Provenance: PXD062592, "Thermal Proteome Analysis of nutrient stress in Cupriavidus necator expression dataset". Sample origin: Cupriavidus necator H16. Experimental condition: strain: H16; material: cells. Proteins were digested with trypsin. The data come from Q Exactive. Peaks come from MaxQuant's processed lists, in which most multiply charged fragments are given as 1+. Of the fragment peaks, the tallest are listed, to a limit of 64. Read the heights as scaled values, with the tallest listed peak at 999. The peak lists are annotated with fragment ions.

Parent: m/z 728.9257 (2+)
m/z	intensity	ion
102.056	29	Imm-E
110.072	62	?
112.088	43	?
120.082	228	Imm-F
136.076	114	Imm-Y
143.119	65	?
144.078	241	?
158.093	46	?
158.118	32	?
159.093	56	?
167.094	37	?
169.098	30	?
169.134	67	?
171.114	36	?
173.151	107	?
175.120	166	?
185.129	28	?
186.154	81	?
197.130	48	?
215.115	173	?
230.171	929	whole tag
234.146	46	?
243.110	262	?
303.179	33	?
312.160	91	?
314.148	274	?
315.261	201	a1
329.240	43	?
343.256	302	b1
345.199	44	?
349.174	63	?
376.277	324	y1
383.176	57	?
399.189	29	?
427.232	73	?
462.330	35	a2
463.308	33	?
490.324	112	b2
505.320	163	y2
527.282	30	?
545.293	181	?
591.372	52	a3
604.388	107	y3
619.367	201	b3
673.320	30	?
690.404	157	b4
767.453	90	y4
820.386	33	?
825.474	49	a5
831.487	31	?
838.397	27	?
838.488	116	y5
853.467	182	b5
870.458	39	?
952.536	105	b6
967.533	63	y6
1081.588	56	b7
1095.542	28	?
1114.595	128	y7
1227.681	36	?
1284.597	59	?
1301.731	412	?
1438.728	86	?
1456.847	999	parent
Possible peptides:
  [+229.1629]-LFEAYVEK[+229.1629], 99%
PTMs: a TMT 6/10/11-plex tag on the N-terminus and a TMT 6/10/11-plex tag on K8; Calculated monoisotopic mass: 1455.8379 Da; Share of listed intensity explained: 59%; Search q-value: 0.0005; Source protein: Aminotransferase (asdA, Q0K7D7); Residues: 518-525; Taxon: Cupriavidus necator; Measured neutral mass: 1455.837 Da